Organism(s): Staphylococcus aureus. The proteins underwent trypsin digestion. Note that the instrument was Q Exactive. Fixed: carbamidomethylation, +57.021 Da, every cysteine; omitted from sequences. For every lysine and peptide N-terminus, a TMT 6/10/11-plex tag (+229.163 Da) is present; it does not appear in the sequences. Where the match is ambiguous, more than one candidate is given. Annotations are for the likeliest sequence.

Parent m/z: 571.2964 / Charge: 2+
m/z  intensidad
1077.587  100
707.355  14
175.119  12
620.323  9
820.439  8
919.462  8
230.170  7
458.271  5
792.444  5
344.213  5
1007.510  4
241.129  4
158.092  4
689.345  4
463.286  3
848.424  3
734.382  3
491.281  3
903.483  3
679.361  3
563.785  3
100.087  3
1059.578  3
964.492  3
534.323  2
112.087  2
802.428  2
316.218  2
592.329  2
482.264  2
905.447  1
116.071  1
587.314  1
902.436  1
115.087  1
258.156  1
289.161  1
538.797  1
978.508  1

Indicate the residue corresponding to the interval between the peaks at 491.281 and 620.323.
A gap of 129.042 fits glutamate (E), residue mass 129.043.

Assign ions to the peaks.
{"112.087": "imm(R-NH3)", "158.092": "y1-NH3", "175.119": "y1", "230.170": "cleaved tag", "258.156": "y2-CH4SO", "316.218": "a1", "344.213": "b1", "458.271": "y4-CH4SO", "463.286": "a2", "491.281": "b2", "587.314": "y5-CH4SO", "592.329": "a3", "620.323": "b3", "679.361": "a4", "689.345": "b4-H2O", "707.355": "b4", "734.382": "y6-CH4SO", "792.444": "a5", "802.428": "b5-H2O", "820.439": "b5"}

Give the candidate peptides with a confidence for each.
NFESLM(+15.99)R
Confidence: 99%
Alternative assignments: nothing close

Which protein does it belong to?
Crystallin (NCTC5664_01466, A0A0D1IXM8), residues 96 to 102; it is shared, with other genes numbering 12.

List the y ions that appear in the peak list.
y1.

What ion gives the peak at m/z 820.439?
Ion b5 is the peak at m/z 820.439: the first 5 residues (NFESL), charge 1+.